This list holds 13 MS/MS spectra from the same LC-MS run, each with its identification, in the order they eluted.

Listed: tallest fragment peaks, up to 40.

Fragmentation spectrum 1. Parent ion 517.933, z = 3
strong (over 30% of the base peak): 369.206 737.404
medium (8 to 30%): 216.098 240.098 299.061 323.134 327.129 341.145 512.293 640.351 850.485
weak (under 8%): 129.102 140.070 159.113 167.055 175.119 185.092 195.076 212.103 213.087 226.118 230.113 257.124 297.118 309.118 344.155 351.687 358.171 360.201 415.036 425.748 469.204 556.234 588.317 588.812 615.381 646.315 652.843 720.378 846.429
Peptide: ETQQSQIPQTHVR (high)
Molecular formula: C64H106N22O23 | Explained intensity: 69%
Fragment assignments: 175.12 = y1; 212.10 = int(TQ-H2O); 213.09 = b2-H2O; 216.10 = int(QS); 226.12 = int(PQ); 230.11 = int(TQ); 257.12 = int(QQ); 341.15 = b3-H2O; 344.16 = int(QQS); 358.17 = int(TQQ); 360.20 = y6-H2O++; 369.21 = y6++; 425.75 = y7++; 469.20 = b4-H2O; 512.29 = y4; 556.23 = b5-H2O; 588.32 = y10-H2O++; 588.81 = y10-NH3++; 640.35 = y5; 652.84 = y11-NH3++; 720.38 = y6-NH3; 737.40 = y6; 850.49 = y7

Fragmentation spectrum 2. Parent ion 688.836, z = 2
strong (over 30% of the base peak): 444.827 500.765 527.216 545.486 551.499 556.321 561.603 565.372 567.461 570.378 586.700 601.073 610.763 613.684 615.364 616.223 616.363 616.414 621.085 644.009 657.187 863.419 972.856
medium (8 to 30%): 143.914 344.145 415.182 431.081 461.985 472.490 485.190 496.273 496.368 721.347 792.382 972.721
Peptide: LDDAVAAGTSQSNK (high)
Molecular formula: C55H93N17O24 | Explained intensity: 10%
Fragment assignments: 344.15 = b3; 415.18 = b4; 721.35 = y7; 792.38 = y8; 863.42 = y9

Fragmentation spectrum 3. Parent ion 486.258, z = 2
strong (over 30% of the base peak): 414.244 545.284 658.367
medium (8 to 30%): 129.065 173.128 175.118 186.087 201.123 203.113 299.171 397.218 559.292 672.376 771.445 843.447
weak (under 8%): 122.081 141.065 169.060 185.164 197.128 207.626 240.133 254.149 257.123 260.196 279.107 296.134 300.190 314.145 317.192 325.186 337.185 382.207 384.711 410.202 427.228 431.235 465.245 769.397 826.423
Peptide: GAGQLMPAAR (very high)
Molecular formula: C40H70N14O12S | Explained intensity: 70%
Fragment assignments: 129.07 = b2; 175.12 = y1; 186.09 = b3; 240.13 = int(PAA); 257.12 = int(AGQ); 296.13 = b4-H2O; 299.17 = int(GQL); 314.15 = b4; 317.19 = y3; 397.22 = y4-NH3; 410.20 = b5-NH3; 414.24 = y4; 427.23 = b5; 545.28 = y5; 658.37 = y6; 769.40 = y7-NH3; 826.42 = y8-NH3; 843.45 = y8

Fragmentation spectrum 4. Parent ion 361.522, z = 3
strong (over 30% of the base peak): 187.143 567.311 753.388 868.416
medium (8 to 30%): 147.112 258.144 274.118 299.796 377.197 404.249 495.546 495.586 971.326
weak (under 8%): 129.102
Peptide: TIDWYKEK (very high)
Molecular formula: C51H75N11O15 | Explained intensity: 79%
Fragment assignments: 129.10 = y1-H2O; 147.11 = y1; 187.14 = a2; 258.14 = y2-H2O; 377.20 = y5++; 404.25 = y3; 567.31 = y4; 753.39 = y5; 868.42 = y6

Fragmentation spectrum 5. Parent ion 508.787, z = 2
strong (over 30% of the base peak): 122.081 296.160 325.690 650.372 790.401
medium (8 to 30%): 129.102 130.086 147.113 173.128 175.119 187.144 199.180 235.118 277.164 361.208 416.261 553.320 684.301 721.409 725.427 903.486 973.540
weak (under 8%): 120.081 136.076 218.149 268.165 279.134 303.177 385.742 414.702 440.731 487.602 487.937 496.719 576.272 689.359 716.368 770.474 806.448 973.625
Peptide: (pyro)-QALAPHLQR (very high)
Molecular formula: C45H73N15O12 | Explained intensity: 49%
Fragment assignments: 175.12 = y1; 235.12 = int(PH); 268.17 = a3; 277.16 = y4++; 279.13 = b3-NH3; 296.16 = b3; 303.18 = y2; 325.69 = y5++; 361.21 = y6++; 416.26 = y3; 553.32 = y4; 650.37 = y5; 721.41 = y6

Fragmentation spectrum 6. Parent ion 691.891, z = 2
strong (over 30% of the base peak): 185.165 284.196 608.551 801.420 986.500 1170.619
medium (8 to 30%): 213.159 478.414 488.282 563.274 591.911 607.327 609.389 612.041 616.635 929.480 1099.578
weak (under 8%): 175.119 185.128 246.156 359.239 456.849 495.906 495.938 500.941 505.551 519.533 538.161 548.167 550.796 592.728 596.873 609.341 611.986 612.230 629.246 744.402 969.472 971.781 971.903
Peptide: IVALGQGQQEIAR (very high)
Molecular formula: C59H103N19O19 | Explained intensity: 60%
Fragment assignments: 175.12 = y1; 185.13 = int(AL); 185.17 = a2; 213.16 = b2; 246.16 = y2; 284.20 = b3; 359.24 = y3; 488.28 = y4; 744.40 = y6; 801.42 = y7; 929.48 = y8; 969.47 = y9-NH3; 986.50 = y9; 1099.58 = y10; 1170.62 = y11

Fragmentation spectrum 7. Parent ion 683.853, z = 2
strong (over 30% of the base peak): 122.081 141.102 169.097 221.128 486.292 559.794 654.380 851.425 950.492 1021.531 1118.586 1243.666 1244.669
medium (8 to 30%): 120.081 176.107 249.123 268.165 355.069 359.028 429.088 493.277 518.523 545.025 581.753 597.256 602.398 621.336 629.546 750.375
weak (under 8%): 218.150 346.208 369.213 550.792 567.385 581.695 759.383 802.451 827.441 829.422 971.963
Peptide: FTPAVTEQFQAK (very high)
Molecular formula: C63H95N15O19 | Explained intensity: 55%
Fragment assignments: 120.08 = immonium F; 141.10 = int(PA-CO); 169.10 = int(PA); 218.15 = y2; 221.13 = a2; 249.12 = b2; 268.17 = int(PAV); 346.21 = y3; 369.21 = int(TPAV); 493.28 = y4; 550.79 = y10-H2O++; 559.79 = y10++; 621.34 = y5; 750.38 = y6; 851.43 = y7; 950.49 = y8; 1021.53 = y9; 1118.59 = y10

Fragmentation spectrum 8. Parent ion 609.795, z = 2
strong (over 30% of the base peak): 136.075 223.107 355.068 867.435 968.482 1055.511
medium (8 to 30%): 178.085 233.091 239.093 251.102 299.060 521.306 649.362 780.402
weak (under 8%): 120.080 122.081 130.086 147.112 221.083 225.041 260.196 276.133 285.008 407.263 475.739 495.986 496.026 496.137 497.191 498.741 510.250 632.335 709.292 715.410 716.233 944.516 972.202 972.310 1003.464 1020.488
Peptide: YSTSMQNFIK (very high)
Molecular formula: C54H83N13O17S | Explained intensity: 61%
Fragment assignments: 120.08 = immonium F; 130.09 = y1-NH3; 136.08 = immonium Y; 147.11 = y1; 223.11 = a2; 233.09 = b2-H2O; 251.10 = b2; 260.20 = y2; 407.26 = y3; 475.74 = y8-H2O++; 521.31 = y4; 632.34 = y5-NH3; 649.36 = y5; 780.40 = y6; 867.44 = y7; 968.48 = y8; 1055.51 = y9

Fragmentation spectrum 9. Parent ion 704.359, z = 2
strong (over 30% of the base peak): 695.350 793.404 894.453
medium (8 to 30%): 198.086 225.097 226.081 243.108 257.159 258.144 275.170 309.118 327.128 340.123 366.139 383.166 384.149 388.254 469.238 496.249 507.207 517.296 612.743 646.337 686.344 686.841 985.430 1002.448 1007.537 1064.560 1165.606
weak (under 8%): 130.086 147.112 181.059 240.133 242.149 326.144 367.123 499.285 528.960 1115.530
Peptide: QNTGITFEELQK (very high)
Molecular formula: C61H98N16O22 | Explained intensity: 76%
Fragment assignments: 130.09 = y1-NH3; 147.11 = y1; 225.10 = b2-H2O; 226.08 = b2-NH3; 242.15 = int(LQ); 243.11 = b2; 257.16 = y2-H2O; 258.14 = y2-NH3; 275.17 = y2; 326.14 = b3-H2O; 327.13 = b3-NH3; 383.17 = b4-H2O; 384.15 = b4-NH3; 388.25 = y3; 496.25 = b5-H2O; 499.29 = y4-H2O; 507.21 = int(TFEE); 517.30 = y4; 646.34 = y5; 695.35 = p-H2O++; 793.40 = y6; 894.45 = y7; 1002.45 = b9-H2O; 1007.54 = y8; 1064.56 = y9; 1115.53 = b10-H2O; 1165.61 = y10

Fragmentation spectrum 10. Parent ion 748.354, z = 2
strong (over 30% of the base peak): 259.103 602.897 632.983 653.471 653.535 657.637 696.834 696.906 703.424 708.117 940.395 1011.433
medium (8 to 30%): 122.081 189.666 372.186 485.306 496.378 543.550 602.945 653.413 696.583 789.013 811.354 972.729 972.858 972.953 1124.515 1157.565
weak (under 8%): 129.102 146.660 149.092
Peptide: SGNLLAEYEEQSR (high)
Molecular formula: C62H98N18O25 | Explained intensity: 23%
Fragment assignments: 259.10 = b3; 372.19 = b4; 811.35 = y6; 940.40 = y7; 1011.43 = y8; 1124.52 = y9

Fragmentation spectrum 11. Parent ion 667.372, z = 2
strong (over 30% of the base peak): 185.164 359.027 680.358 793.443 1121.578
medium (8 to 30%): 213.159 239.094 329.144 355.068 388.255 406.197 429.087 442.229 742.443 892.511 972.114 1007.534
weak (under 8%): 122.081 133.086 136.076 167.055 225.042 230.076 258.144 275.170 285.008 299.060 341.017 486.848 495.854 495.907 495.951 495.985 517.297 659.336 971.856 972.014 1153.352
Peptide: IVNDVIYELQK (very high)
Molecular formula: C61H100N14O19 | Explained intensity: 54%
Fragment assignments: 136.08 = immonium Y; 185.16 = a2; 213.16 = b2; 230.08 = int(ND); 258.14 = y2-NH3; 275.17 = y2; 329.14 = int(VND); 388.26 = y3; 406.20 = int(IYE); 442.23 = b4; 517.30 = y4; 680.36 = y5; 793.44 = y6; 892.51 = y7; 1007.53 = y8; 1121.58 = y9

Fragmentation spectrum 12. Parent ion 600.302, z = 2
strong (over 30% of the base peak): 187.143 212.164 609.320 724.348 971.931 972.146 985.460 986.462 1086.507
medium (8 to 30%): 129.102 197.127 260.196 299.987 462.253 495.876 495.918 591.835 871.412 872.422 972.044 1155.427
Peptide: ITNFDFSDIK (very high)
Molecular formula: C55H82N12O18 | Explained intensity: 64%
Fragment assignments: 129.10 = y1-H2O; 187.14 = a2; 197.13 = b2-H2O; 260.20 = y2; 462.25 = y4; 609.32 = y5; 724.35 = y6; 871.41 = y7; 872.42 = y7 isotope; 985.46 = y8; 986.46 = y8 isotope; 1086.51 = y9

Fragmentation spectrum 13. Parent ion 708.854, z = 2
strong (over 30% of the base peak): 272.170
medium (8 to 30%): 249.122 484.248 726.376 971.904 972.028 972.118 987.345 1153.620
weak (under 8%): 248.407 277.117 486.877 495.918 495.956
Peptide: EFVDSIEIPDPR (high)
Molecular formula: C63H97N15O22 | Explained intensity: 64%
Fragment assignments: 249.12 = a2; 272.17 = y2; 277.12 = b2; 484.25 = y4; 726.38 = y6

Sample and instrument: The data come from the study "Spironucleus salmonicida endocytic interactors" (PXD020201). Species: Spironucleus salmonicida. Native anti-HA co-immunoprecipitation from wild-type and HA-CHC transgenic S. salmonicida trophozoites without cross-linking; SDS-PAGE, Instant blue staining, in-gel trypsin digestion; label-free LC-MS/MS on Orbitrap Fusion Lumos; Scaffold spectral-count filtering. Conditions of this sample: extract: native anti-HA co-immunoprecipitation eluate. Digestion: trypsin. Spectrometer: Orbitrap Fusion Lumos.